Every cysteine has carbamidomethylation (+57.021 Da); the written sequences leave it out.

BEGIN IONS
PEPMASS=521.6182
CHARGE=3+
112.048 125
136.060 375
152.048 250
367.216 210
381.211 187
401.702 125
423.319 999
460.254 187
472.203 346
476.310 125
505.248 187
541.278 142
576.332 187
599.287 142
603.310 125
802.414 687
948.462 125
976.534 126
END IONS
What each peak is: 381.211: y7 2+, 401.702: b8 2+, 576.332: y5, 802.414: b8
Match: AVKAAM[Oxidation]DVANEAKTK (prob. 60%)
Measured neutral mass: 1561.833 Da

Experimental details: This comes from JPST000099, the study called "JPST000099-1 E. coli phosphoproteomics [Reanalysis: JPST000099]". The sample was prepared from Escherichia coli. The sample: extract: phosphopeptide enrichment. The digestion used trypsin. Recorded on TripleTOF 5600.